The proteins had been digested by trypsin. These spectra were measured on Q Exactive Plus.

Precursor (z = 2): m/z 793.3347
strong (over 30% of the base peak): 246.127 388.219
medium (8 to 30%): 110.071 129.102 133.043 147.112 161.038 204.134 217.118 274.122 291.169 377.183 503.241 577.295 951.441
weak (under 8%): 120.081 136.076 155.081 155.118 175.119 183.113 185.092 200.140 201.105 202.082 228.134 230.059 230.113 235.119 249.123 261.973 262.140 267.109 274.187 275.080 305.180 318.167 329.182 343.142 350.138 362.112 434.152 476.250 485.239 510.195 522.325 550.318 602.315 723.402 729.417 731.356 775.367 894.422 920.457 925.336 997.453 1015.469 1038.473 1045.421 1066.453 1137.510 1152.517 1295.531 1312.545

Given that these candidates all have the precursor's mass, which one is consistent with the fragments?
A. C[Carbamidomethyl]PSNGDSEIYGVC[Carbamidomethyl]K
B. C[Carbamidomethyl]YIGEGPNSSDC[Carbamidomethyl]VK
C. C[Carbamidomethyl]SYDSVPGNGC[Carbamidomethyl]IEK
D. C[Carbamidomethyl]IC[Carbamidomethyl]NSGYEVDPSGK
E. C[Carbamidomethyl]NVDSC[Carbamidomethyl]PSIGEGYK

Answer: D
Looking at matched b and y ions, we get 1 for A, 1 for B, 1 for C, 14 for D and 2 for E.

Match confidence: confident, 99%
Assigned peaks:
mz,ion
147.112,y1+
204.134,y2+
291.169,y3+
388.219,y4+
503.241,y5+
602.315,y6+
731.356,y7+
894.422,y8+
951.441,y9+
1038.473,y10+
1152.517,y11+
1312.545,y12+
274.122,b2+
434.152,b3+
129.102,y1-H2O+
485.239,y5-H2O+
1295.531,y12-NH3+
133.043,a1+
246.127,a2+
185.092,PS internal
202.082,NS internal
275.080,C[Carbamidomethyl]N internal
350.138,GYE internal
362.112,C[Carbamidomethyl]NS internal
136.076,Y immonium